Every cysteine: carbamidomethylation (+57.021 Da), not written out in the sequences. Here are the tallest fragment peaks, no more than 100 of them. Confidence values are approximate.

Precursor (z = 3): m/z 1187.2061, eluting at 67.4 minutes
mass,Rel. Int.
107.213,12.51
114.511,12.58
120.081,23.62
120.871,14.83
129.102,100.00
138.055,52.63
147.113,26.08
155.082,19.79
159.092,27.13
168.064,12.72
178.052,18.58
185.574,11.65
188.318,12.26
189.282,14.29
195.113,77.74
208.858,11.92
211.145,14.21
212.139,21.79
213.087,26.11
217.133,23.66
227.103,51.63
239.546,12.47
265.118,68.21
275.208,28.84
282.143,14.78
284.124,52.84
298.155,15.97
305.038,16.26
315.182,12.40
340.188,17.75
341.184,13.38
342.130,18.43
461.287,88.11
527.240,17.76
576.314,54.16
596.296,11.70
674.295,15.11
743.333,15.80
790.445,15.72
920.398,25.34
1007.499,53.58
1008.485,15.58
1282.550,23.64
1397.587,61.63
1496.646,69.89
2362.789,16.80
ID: (ac)-M(ox)KSEPDKADPFSFEGPEIVDCDGCTIDWKK - fairly high, 85%; or another sequence or form - very low, 15%
Formula: C154H231N37O54S3; Mass error: +9.4 ppm; From protein: Nucleosome assembly protein 1-like 4 (NAP1L4, Q99733); Position in protein: 227-256; Taxon: Homo sapiens; Measured neutral mass: 3558.596 Da
Matched peaks: 129.102 -> y1-H2O, 461.287 -> y3, 1496.646 -> y12, 1397.587 -> y11, 576.314 -> y4, 1007.499 -> y8, 284.124 -> int ADP, 275.208 -> y2, 159.092 -> imm W, 147.113 -> y1, 1282.550 -> y10, 120.081 -> imm F, 342.130 -> int EPD, 340.188 -> int PEI, 790.445 -> y6, 341.184 -> b3-CH4SO

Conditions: In terms of species, the sample is from Homo sapiens. Enzymatic digestion was performed using trypsin. The peptide ions were fragmented by HCD.